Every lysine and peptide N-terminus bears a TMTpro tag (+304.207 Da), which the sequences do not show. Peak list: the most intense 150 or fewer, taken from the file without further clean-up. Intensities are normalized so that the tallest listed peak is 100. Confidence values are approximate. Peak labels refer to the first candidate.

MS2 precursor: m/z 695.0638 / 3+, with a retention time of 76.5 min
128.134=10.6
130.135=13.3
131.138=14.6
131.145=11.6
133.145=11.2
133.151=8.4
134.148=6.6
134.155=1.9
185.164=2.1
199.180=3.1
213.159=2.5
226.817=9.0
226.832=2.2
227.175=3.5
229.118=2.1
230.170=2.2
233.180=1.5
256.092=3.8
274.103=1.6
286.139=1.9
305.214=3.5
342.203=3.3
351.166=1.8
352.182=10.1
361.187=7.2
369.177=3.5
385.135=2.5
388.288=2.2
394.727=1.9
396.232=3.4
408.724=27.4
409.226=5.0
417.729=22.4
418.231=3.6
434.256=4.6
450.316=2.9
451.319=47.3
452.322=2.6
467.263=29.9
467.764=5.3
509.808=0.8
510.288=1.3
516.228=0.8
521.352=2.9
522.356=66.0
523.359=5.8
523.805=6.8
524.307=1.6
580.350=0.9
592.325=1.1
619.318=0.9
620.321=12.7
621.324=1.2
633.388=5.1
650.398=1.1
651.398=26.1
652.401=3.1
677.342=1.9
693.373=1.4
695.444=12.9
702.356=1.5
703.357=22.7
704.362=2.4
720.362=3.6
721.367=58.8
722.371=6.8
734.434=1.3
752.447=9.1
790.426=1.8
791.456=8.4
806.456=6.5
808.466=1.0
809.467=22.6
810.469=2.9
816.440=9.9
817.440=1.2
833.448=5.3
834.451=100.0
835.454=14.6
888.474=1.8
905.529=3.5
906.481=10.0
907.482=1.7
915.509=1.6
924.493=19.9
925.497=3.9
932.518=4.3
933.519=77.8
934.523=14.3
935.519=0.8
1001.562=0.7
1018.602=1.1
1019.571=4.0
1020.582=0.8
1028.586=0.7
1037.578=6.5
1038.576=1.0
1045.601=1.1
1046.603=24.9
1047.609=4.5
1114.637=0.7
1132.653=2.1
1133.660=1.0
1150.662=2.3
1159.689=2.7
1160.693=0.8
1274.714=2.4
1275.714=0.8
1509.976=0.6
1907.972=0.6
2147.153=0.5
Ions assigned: 128.134 reporter | 130.135 reporter | 131.138 reporter | 131.145 reporter | 133.145 reporter | 133.151 reporter | 134.148 reporter | 134.155 reporter | 185.164 int. LV-CO | 199.180 int. LL-CO | 213.159 int. LV | 227.175 int. LL | 229.118 int. LD | 256.092 int. DGT-H2O | 274.103 int. DGT | 286.139 int. LDG | 305.214 intact tag | 342.203 int. LLD | 396.232 y5-H2O++ | 434.256 b1 | 451.319 y1 | 452.322 y1 M+1 | 510.288 y7-H2O++ | 522.356 y2 | 523.359 y2 M+1 | 592.325 a3 | 620.321 b3 | 621.324 b3 M+1 | 633.388 y3-H2O | 651.398 y3 | 652.401 y3 M+1 | 693.373 a4 | 703.357 b4-H2O | 704.362 b4-H2O M+1 | 721.367 b4 | 722.371 b4 M+1 | 734.434 y4-H2O | 752.447 y4 | 791.456 y5-H2O | 806.456 a5 | 809.467 y5 | 810.469 y5 M+1 | 816.440 b5-H2O | 817.440 b5-H2O M+1 | 834.451 b5 | 835.454 b5 M+1 | 905.529 a6 | 906.481 y6-H2O | 907.482 y6-H2O M+1 | 915.509 b6-H2O | 924.493 y6 | 925.497 y6 M+1 | 933.519 b6 | 934.523 b6 M+1 | 935.519 b6 M+2 | 1018.602 a7 | 1019.571 y7-H2O | 1020.582 y7-H2O M+1 | 1028.586 b7-H2O | 1037.578 y7 | 1038.576 y7 M+1 | 1046.603 b7 | 1047.609 b7 M+1 | 1132.653 y8-H2O | 1133.660 y8-H2O M+1 | 1150.662 y8 | 1159.689 b8 | 1160.693 b8 M+1 | 1274.714 b9 | 1275.714 b9 M+1
Possible sequences:
* EGETLVLLDGTEAK, probability 99%
Chemical formula: C79[13C]14H157N17[15N]4O31 | Calculated monoisotopic mass: 2082.1705 Da | Matched intensity: 79% | Backbone bonds with an ion: 12 of 13 | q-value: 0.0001 | Order not shown by the fragments: G2-E3

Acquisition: The protease used was trypsin. Mass spectrometer used: Orbitrap Fusion Lumos.